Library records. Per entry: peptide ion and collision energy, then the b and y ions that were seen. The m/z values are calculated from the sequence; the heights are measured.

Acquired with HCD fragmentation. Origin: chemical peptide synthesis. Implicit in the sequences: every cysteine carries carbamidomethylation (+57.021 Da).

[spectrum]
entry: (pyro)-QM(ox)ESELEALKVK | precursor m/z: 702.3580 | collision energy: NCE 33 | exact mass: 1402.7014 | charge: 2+
Ion m/z | I(rel) | Ion
--- | --- | ---
147.113 | 36.0 | y1
246.181 | 41.0 | y2
259.075 | 100.0 | b2
374.276 | 48.0 | y3
388.117 | 61.0 | b3
400.766 | 2.0 | y7++
465.287 | 2.0 | y8++
475.149 | 31.0 | b4
487.360 | 24.0 | y4
508.803 | 14.0 | y9++
558.397 | 50.0 | y5
573.324 | 10.0 | y10++
604.192 | 21.0 | b5
646.842 | 2.0 | y11++
687.440 | 59.0 | y6
717.276 | 13.0 | b6
800.524 | 59.0 | y7
846.319 | 10.0 | b7
917.356 | 6.0 | b8
929.567 | 29.0 | y8
1016.599 | 27.0 | y9
1030.440 | 2.0 | b9
1145.641 | 12.0 | y10
1257.603 | 5.0 | b11

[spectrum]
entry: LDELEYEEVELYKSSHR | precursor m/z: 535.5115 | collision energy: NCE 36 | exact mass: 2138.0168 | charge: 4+
Ion m/z | I(rel) | Ion
--- | --- | ---
175.119 | 30.0 | y1
229.118 | 71.0 | b2
307.672 | 9.0 | y5++
358.161 | 98.0 | b3
389.204 | 16.0 | y6++
399.210 | 14.0 | y3
445.746 | 29.0 | y7++
471.245 | 26.0 | b4
486.242 | 100.0 | y4
510.267 | 53.0 | y8++
559.801 | 36.0 | y9++
600.288 | 19.0 | b5
614.337 | 77.0 | y5
624.323 | 52.0 | y10++
688.844 | 48.0 | y11++
763.351 | 6.0 | b6
770.376 | 22.0 | y12++
777.400 | 83.0 | y6
890.484 | 39.0 | y7
1019.527 | 38.0 | y8
1118.595 | 6.0 | y9

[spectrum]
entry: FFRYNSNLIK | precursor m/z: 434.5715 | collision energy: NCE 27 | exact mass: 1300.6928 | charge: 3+
Ion m/z | I(rel) | Ion
--- | --- | ---
147.113 | 19.0 | y1
260.197 | 10.0 | y2
364.679 | 1.0 | b5++
373.281 | 5.0 | y3
408.195 | 1.0 | b6++
451.245 | 3.0 | b3
465.217 | 3.0 | b7++
487.324 | 6.0 | y4
504.285 | 25.0 | y8++
521.759 | 2.0 | b8++
574.356 | 9.0 | y5
577.819 | 100.0 | y9++
614.309 | 3.0 | b4
688.399 | 2.0 | y6
728.352 | 4.0 | b5
815.383 | 2.0 | b6
851.462 | 1.0 | y7
929.426 | 6.0 | b7
1042.510 | 4.0 | b8

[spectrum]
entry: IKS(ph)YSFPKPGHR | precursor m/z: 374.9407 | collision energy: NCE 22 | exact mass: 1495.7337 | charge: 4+
Ion m/z | I(rel) | Ion
--- | --- | ---
156.593 | 2.0 | y2++
175.119 | 6.0 | y1
205.096 | 2.0 | b3++
231.138 | 11.0 | y6+++
233.630 | 10.0 | y4++
242.186 | 5.0 | b2
280.161 | 8.0 | y7+++
297.677 | 7.0 | y5++
309.172 | 1.0 | y8+++
330.144 | 4.0 | b5++
346.204 | 100.0 | y6++
363.526 | 1.0 | y9+++
369.199 | 4.0 | y3
419.738 | 30.0 | y7++
461.891 | 57.0 | y11+++
463.254 | 9.0 | y8++
466.252 | 90.0 | y4
544.785 | 31.0 | y9++
593.289 | 2.0 | b10++
594.347 | 4.0 | y5
659.280 | 6.0 | b5
691.400 | 2.0 | y6

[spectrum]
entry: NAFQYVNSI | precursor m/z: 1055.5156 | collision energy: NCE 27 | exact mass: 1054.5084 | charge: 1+
Ion m/z | I(rel) | Ion
--- | --- | ---
186.087 | 20.0 | b2
333.156 | 43.0 | b3
461.214 | 56.0 | b4
595.309 | 17.0 | y5
624.278 | 100.0 | b5
723.346 | 44.0 | b6
837.389 | 8.0 | b7
924.421 | 12.0 | b8

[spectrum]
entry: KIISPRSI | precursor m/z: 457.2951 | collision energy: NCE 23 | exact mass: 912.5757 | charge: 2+
Ion m/z | I(rel) | Ion
--- | --- | ---
132.102 | 3.0 | y1
219.134 | 1.0 | y2
242.186 | 16.0 | b2
355.270 | 8.0 | b3
393.248 | 2.0 | y7++
442.302 | 2.0 | b4
472.288 | 8.0 | y4
559.320 | 29.0 | y5
672.404 | 100.0 | y6
785.488 | 52.0 | y7

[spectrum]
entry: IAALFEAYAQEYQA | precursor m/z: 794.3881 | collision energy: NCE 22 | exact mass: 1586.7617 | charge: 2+
Ion m/z | I(rel) | Ion
--- | --- | ---
218.114 | 74.0 | y2
256.166 | 27.0 | b3
369.250 | 24.0 | b4
381.177 | 35.0 | y3
516.318 | 21.0 | b5
638.278 | 27.0 | y5
645.361 | 34.0 | b6
709.315 | 32.0 | y6
716.398 | 30.0 | b7
872.378 | 28.0 | y7
879.461 | 65.0 | b8
950.498 | 31.0 | b9
1078.557 | 31.0 | b10
1207.599 | 100.0 | b11
1370.663 | 23.0 | b12

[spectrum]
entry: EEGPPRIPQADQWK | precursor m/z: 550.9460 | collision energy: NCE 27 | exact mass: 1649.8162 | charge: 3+
Ion m/z | I(rel) | Ion
--- | --- | ---
147.113 | 5.0 | y1
259.092 | 9.0 | b2
316.114 | 1.0 | b3
324.161 | 1.0 | y5++
333.192 | 5.0 | y2
436.717 | 35.0 | y7++
461.251 | 5.0 | y3
571.309 | 13.0 | y9++
576.278 | 9.0 | y4
619.836 | 81.0 | y10++
647.315 | 28.0 | y5
668.362 | 27.0 | y11++
696.873 | 100.0 | y12++
761.394 | 44.0 | y13++
775.373 | 9.0 | y6
779.405 | 2.0 | b7
872.426 | 28.0 | y7

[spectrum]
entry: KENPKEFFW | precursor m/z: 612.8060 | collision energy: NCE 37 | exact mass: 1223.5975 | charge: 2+
Ion m/z | I(rel) | Ion
--- | --- | ---
205.097 | 100.0 | y1
258.145 | 17.7 | b2
352.166 | 50.6 | y2
363.693 | 6.3 | b6++
372.188 | 34.2 | b3
437.227 | 11.4 | b7++
469.241 | 26.6 | b4
510.761 | 2.5 | b8++
597.336 | 11.4 | b5
726.378 | 8.9 | b6
756.372 | 3.8 | y5
853.424 | 12.7 | y6
873.446 | 16.5 | b7
967.467 | 3.8 | y7
1020.515 | 10.1 | b8
1096.510 | 1.3 | y8

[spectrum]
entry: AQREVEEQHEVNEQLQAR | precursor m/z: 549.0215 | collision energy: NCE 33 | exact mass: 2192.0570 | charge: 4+
Ion m/z | I(rel) | Ion
--- | --- | ---
175.119 | 23.0 | y1
178.606 | 2.0 | b3++
200.103 | 5.0 | b2
243.127 | 1.0 | b4++
244.153 | 6.0 | y4++
246.156 | 30.0 | y2
292.661 | 1.0 | b5++
356.204 | 8.0 | b3
357.182 | 26.0 | b6++
374.215 | 90.0 | y3
412.858 | 5.0 | b10+++
421.704 | 1.0 | b7++
485.247 | 8.0 | b4
487.299 | 100.0 | y4
526.910 | 4.0 | b13+++
554.263 | 26.0 | b9++
584.315 | 10.0 | b5
615.357 | 18.0 | y5
618.784 | 80.0 | b10++
668.318 | 47.0 | b11++
713.358 | 10.0 | b6
725.339 | 73.0 | b12++
744.400 | 3.0 | y6
789.861 | 49.0 | b13++
842.400 | 11.0 | b7
853.890 | 21.0 | b14++
970.459 | 22.0 | b8
997.488 | 3.0 | y16++
1107.518 | 5.0 | b9
1236.560 | 2.0 | b10

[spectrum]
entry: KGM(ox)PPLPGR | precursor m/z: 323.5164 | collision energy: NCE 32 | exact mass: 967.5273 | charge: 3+
Ion m/z | I(rel) | Ion
--- | --- | ---
165.100 | 9.0 | y3++
167.083 | 12.0 | b3++
175.119 | 53.0 | y1
186.124 | 2.0 | b2
232.140 | 16.0 | y2
270.169 | 2.0 | y5++
329.193 | 100.0 | y3
333.159 | 51.0 | b3
430.212 | 56.0 | b4
442.277 | 3.0 | y4
527.265 | 3.0 | b5
539.330 | 2.0 | y5

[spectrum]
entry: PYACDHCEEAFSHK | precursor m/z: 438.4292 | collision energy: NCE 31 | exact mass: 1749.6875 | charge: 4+
Ion m/z | I(rel) | Ion
--- | --- | ---
147.113 | 93.0 | y1
259.640 | 13.0 | y4++
261.123 | 37.0 | b2
284.172 | 54.0 | y2
295.158 | 11.0 | y5++
332.160 | 14.0 | b3
371.204 | 100.0 | y3
372.642 | 14.0 | b6++
452.657 | 51.0 | b7++
497.531 | 14.0 | y12+++
517.179 | 91.0 | b8++
518.272 | 90.0 | y4
581.700 | 80.0 | b9++
589.309 | 50.0 | y5
617.219 | 33.0 | b10++
630.259 | 12.0 | y10++
710.274 | 41.0 | y11++
744.277 | 10.0 | b6
745.793 | 29.0 | y12++

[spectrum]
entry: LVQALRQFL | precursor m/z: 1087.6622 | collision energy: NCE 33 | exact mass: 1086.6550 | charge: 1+
Ion m/z | I(rel) | Ion
--- | --- | ---
213.160 | 5.0 | b2
341.218 | 30.0 | b3
412.255 | 34.0 | b4
525.340 | 9.0 | b5
563.330 | 7.0 | y4
676.414 | 6.0 | y5
681.441 | 41.0 | b6
747.451 | 8.0 | y6
809.499 | 11.0 | b7
875.510 | 3.0 | y7
956.568 | 11.0 | b8
974.578 | 100.0 | y8